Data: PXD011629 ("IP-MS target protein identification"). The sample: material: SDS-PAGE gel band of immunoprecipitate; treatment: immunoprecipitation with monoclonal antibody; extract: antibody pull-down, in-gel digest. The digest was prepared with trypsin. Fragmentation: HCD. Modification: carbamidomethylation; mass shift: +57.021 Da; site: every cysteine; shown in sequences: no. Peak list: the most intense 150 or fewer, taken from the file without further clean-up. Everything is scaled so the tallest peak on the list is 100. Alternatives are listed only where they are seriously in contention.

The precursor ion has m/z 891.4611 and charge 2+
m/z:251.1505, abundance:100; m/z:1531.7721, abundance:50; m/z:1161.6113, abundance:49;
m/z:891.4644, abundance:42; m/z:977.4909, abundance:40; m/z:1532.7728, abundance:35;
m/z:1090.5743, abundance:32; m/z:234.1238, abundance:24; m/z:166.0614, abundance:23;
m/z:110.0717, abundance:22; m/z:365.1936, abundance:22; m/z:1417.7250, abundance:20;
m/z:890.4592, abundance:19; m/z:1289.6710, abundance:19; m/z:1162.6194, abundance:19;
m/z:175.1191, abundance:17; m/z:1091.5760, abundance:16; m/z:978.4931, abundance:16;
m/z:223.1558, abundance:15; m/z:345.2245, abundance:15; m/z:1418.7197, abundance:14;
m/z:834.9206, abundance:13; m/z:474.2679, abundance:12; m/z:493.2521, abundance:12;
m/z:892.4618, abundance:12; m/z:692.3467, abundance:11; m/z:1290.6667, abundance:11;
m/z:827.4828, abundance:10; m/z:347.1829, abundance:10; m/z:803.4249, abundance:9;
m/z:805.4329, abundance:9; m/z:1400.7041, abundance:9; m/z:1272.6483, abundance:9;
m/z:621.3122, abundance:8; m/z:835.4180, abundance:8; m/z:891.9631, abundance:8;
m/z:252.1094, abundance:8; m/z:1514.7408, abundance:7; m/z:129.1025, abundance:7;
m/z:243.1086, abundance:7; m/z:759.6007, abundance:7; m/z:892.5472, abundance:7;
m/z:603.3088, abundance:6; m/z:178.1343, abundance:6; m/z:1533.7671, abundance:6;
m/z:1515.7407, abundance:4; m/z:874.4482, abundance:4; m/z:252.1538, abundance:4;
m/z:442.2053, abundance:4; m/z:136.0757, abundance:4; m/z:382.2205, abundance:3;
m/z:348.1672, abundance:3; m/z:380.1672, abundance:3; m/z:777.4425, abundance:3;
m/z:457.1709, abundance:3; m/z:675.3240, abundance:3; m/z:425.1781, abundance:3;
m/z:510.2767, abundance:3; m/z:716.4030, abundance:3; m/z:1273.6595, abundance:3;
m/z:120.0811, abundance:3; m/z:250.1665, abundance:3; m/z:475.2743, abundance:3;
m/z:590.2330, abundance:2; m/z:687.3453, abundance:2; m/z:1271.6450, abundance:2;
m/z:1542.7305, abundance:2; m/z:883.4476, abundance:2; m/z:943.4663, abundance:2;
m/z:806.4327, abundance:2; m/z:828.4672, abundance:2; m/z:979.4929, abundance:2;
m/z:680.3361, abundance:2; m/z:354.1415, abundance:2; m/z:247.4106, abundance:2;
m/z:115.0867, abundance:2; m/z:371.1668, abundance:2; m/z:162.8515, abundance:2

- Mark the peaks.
  * 110.0717 = imm H
* 175.1191 = y1
* 223.1558 = a2
* 243.1086 = int NQ
* 251.1505 = b2
* 252.1094 = int HN
* 252.1538 = b2 13C
* 345.2245 = y3
* 347.1829 = b3-H2O
* 348.1672 = b3-NH3
* 365.1936 = b3
* 371.1668 = int NQQ
* 380.1672 = int HNQ
* 442.2053 = int NQQA
* 474.2679 = y4
* 475.2743 = y4 13C
* 493.2521 = b4
* 603.3088 = y5
* 621.3122 = b5
* 675.3240 = b6-NH3
* 692.3467 = b6
* 777.4425 = a7
* 803.4249 = y7
* 805.4329 = b7
* 806.4327 = b7 13C
* 834.9206 = y15^2+
* 835.4180 = y15^2+ 13C
* 874.4482 = b8-H2O
* 891.4644 = p^2+
* 891.9631 = p^2+ 13C
* 892.4618 = p^2+ 13C2
* 977.4909 = y9
* 978.4931 = y9 13C
* 979.4929 = y9 13C2
* 1090.5743 = y10
* 1091.5760 = y10 13C
* 1161.6113 = y11
* 1162.6194 = y11 13C
* 1272.6483 = y12-NH3
* 1273.6595 = y12-NH3 13C
* 1289.6710 = y12
* 1290.6667 = y12 13C
* 1400.7041 = y13-NH3
* 1417.7250 = y13
* 1418.7197 = y13 13C
* 1514.7408 = y14-NH3
* 1515.7407 = y14-NH3 13C
* 1531.7721 = y14
* 1532.7728 = y14 13C
* 1533.7671 = y14 13C2

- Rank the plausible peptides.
  1. LHNQQALSSSIEEGLR (very strong)

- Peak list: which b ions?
  b2, b3, b4, b5, b6 and b7.

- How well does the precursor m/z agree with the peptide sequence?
  m/z (calc) = 891.4607; error = +0.5 ppm.

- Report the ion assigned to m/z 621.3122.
  The ion b5 gives the peak at m/z 621.3122; it corresponds to the first 5 residues (LHNQQ), charge 1+.

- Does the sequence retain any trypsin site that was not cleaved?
  None were missed.